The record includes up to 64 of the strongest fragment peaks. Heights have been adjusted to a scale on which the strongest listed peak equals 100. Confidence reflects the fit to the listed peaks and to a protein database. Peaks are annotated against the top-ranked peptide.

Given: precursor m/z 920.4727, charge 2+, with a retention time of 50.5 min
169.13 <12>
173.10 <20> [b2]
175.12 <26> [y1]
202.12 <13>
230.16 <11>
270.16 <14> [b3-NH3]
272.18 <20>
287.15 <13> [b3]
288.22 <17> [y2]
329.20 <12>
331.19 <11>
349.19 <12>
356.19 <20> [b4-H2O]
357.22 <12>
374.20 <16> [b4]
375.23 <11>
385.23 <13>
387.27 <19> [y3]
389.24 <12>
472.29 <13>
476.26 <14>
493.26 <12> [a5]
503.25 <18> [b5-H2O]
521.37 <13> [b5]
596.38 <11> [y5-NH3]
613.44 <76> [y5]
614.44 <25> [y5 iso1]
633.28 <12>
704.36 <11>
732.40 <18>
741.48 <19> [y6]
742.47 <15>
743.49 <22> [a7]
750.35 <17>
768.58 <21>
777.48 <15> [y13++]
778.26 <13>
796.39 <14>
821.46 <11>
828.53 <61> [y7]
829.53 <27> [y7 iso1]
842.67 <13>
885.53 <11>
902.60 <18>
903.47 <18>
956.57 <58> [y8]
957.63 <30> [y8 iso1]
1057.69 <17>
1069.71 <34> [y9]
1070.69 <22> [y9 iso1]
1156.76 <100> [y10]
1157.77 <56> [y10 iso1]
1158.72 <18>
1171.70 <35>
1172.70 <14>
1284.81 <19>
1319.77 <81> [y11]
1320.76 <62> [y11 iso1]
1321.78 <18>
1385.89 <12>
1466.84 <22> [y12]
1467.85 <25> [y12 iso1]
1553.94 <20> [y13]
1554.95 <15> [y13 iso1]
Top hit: TANSFYSLQSQPEVLR
P(correct): 0.99
Also possible: none
PTMs: none | Chemical formula: C81H126N22O27 | Precursor error: +7.9 ppm | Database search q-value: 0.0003 | Organism: Trypanosoma brucei | Measured neutral mass: 1838.931 Da

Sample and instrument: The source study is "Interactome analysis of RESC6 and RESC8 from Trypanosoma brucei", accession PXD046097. Sample from Trypanosoma brucei. Recorded for this sample: strain: procyclic form 29-13; material: mitochondrial extract; extract: streptavidin pulldown of biotinylated proteins; genotype: RESC8-TurboID, RESC14 RNAi. The digestion used trypsin. MS instrument: Orbitrap Fusion Lumos | fragmentation: HCD. Fragment m/z values are accurate only to about 0.5.